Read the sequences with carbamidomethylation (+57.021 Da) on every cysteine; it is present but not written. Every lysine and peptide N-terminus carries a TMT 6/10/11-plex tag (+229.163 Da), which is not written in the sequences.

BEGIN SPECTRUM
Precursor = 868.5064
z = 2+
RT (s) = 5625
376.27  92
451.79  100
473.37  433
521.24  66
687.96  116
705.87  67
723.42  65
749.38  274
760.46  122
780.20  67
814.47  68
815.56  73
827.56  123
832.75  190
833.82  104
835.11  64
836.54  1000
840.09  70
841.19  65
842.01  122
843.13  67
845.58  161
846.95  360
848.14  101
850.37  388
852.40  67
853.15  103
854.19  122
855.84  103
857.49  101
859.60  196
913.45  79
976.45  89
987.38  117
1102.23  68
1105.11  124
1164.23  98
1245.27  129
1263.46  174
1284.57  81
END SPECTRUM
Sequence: YQIN(+0.98)NISTVPK (prob. 98%)
Molecular formula: C73[13C]8H132N16[15N]2O23
Theoretical neutral mass: 1734.9922 Da
Error: +3.5 ppm
Intensity explained: 29%
Protein: Tight junction protein 1 (TJP1, Q07157)
Species: Homo sapiens
Precursor neutral mass: 1734.998 Da
Order taken from the database: Y1-Q2, I3-N4, N5-I6, S7-V9
Annotated peaks: 376.27 -> y1; 473.37 -> y2; 521.24 -> b2; 749.38 -> b4; 760.46 -> y5; 845.58 -> b5-H2O; 859.60 -> p-H2O^2+; 976.45 -> b6; 987.38 -> y7; 1263.46 -> b9

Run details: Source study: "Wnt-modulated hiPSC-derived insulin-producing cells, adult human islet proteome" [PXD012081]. The analysed material came from Homo sapiens. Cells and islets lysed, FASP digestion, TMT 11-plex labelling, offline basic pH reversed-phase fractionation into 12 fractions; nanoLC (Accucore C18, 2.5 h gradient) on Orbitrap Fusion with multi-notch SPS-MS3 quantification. Conditions of this sample: run type: fraction series; material: hiPSC-derived pancreatic endocrine cells and adult pancreatic islets (mixed in TMT pool); extract: basic pH reversed-phase peptide fraction. The protease used was trypsin. The measurements used Orbitrap Fusion as the mass spectrometer and CID for fragmentation. Fragments were measured at unit resolution, so match them within 0.5 m/z.